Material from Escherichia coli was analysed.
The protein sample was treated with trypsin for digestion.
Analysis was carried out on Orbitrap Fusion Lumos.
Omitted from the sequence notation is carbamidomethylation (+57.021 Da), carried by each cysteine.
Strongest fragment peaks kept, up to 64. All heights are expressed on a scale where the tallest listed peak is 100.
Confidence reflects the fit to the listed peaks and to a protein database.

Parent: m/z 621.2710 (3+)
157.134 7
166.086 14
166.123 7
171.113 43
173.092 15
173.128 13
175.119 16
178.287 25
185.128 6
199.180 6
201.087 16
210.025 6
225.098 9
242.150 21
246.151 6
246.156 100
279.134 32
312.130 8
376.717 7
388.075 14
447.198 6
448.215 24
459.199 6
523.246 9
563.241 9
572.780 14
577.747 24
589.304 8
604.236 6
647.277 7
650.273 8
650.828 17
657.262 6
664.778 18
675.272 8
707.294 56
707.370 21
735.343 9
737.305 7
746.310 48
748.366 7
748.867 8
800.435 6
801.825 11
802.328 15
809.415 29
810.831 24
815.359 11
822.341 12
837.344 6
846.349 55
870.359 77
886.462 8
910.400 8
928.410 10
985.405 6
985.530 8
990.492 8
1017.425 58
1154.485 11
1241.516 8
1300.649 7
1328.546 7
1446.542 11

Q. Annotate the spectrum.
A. y2 246.156 | y8 870.359 | y9 1017.425 | y7 707.294 | y15²⁺ 846.349 | y13²⁺ 746.310 | b2 171.113 | y10²⁺ 577.747 | y4 448.215 | y14²⁺ 810.831 | b3 242.150 | y12²⁺ 664.778 | AE internal 201.087 | y1 175.119 | y14-H2O²⁺ 13C 802.328 | AE-CO internal 173.092 | y10 1154.485 | y14-H2O²⁺ 801.825 | y5 563.241 | SH internal 225.098 | y6 650.273 | y11 1241.516 | SSH internal 312.130 | y13-H2O²⁺ 737.305 | y12 1328.546 | LA-CO internal 157.134 | y15-H2O²⁺ 837.344 | LA internal 185.128 | SSHF internal 459.199

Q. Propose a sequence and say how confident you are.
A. GLAEYSSHFYGSDSDAR
Estimated confidence: 0.99

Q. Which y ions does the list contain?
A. y1, y2, y4, y5, y6, y7, y8, y9, y10, y11, y12, y13, y14 and y15.

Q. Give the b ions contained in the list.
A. b2 and b3.

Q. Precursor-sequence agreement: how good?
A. The calculated m/z comes out at 621.2711, for an error of -0.2 ppm.